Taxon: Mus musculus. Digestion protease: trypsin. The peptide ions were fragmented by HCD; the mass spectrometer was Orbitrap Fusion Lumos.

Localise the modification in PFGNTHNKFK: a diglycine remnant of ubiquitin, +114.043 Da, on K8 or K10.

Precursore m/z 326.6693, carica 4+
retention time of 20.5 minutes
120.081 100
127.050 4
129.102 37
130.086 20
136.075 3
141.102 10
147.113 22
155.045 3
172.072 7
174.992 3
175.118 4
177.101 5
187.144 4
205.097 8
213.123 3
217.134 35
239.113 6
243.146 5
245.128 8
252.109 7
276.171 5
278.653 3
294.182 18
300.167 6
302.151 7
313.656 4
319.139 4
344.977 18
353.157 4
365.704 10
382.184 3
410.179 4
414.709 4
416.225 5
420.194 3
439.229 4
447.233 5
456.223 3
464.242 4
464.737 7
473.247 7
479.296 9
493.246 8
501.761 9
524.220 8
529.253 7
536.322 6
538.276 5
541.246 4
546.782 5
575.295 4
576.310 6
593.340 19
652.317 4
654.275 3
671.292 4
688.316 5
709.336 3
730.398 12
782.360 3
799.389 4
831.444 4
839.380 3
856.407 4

The modification resides on K8; written in full, PFGNTHNK[+114.0429]FK. Localization to K8 is in line with y1 at 147.113 and y2 at 294.182; localization to K10 is not.

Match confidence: 99%
Fragment annotation: imm F = 120.081 | y1-H2O = 129.102 | y1-NH3 = 130.086 | y1 = 147.113 | internal GN = 172.072 | internal FG-CO = 177.101 | internal FG = 205.097 | a2 = 217.134 | internal TH = 239.113 | b2 = 245.128 | internal HN = 252.109 | y2-H2O = 276.171 | y2 = 294.182 | b3 = 302.151 | b6-NH3^2 = 319.139 | internal NTH = 353.157 | internal GNTH = 410.179 | y7-NH3^2 = 493.246 | y7^2 = 501.761 | y3 = 536.322